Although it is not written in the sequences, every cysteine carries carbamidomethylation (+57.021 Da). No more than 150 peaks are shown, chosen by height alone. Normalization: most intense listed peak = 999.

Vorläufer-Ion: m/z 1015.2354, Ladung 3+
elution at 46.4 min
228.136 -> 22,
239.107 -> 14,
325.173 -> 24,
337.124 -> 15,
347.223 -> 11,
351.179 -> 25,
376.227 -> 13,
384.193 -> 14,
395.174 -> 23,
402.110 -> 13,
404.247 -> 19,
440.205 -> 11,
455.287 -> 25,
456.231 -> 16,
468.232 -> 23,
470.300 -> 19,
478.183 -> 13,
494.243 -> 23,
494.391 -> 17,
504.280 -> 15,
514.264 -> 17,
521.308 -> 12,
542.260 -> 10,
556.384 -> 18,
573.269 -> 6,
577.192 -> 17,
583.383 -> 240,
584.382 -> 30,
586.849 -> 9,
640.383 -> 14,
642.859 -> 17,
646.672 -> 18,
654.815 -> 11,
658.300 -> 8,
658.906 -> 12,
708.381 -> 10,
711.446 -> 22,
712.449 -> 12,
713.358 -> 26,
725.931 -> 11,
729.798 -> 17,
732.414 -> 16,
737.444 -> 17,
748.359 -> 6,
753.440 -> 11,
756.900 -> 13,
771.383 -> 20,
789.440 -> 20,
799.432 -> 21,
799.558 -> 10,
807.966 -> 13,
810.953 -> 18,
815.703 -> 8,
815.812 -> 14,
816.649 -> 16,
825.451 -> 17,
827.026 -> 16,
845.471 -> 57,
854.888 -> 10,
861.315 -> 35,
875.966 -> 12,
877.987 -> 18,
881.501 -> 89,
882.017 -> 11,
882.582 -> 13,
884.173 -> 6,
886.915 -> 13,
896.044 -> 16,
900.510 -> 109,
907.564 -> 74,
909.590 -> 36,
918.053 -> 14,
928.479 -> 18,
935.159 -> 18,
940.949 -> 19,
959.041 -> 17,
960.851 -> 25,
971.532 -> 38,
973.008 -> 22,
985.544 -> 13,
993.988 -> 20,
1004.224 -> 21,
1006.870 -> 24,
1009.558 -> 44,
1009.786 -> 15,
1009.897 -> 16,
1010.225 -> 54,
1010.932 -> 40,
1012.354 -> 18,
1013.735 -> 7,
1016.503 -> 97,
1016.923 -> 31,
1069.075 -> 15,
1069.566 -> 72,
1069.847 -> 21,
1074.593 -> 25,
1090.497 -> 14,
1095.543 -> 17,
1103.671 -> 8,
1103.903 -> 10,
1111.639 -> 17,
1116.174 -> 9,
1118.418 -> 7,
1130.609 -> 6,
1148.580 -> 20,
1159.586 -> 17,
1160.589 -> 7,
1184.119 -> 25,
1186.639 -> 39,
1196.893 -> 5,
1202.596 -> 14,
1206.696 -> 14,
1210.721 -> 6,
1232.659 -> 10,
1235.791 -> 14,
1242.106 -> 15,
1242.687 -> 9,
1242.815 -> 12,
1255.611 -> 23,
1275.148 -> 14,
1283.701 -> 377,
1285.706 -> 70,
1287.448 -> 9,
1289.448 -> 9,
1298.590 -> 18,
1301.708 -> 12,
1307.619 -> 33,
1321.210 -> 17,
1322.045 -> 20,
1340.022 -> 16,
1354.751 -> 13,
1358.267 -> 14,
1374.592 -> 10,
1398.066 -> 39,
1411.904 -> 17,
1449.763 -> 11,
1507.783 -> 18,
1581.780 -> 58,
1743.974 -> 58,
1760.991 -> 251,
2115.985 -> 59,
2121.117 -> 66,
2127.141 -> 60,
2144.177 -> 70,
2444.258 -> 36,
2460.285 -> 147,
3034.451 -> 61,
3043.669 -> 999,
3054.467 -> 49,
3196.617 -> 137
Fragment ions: 347.223: y3 +TVK, 404.247: y4 +G, 900.510: y9, 1186.639: y13, 1283.701: y14 +P, 1354.751: y15 +A, 756.900: y17++ +TG, 1069.075: y24++, 470.300: b4, 583.383: b5 +I, 907.564: b8 +PNI, 1103.671: b10 +PV, 845.471: b17++, 1760.991: b18 +A, 2144.177: b23, 2444.258: y27-NH3, 1449.763: y31-NH3++, 586.849: b11-H2O++, 807.966: b16-H2O++, 1743.974: b18-NH3, 2127.141: b23-NH3, 1009.558: precursor-NH3+++, 3043.669: precursor, 455.287: internal-DLLI, 521.308: internal-PNIPV, 584.382: b5 iso1, 1009.897: precursor-NH3+++ iso1, 1010.225: precursor-NH3+++ iso2
Assignment: KDLLIPNIPVSGINGTGAPGASAPTLNAGTVK
Probability correct: 0.90
Modifications: none; Monoisotopic mass: 3042.6713 Da; Precursor error: +4.3 ppm; Matched intensity: 49%; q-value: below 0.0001; Observed mass: 3042.684 Da; Order not shown by the fragments: K1-L4, P6-I8, P9-V10, S11-G15, T16-G17, G20-A23, P24-A28, T30-K32

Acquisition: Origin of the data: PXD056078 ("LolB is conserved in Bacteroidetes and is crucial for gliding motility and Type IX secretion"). The sample was taken from Flavobacterium johnsoniae. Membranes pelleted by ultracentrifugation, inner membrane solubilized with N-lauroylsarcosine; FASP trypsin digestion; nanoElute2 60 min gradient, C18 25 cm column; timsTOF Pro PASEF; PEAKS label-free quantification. Proteolysis was carried out with trypsin. The peptides were measured on timsTOF Pro.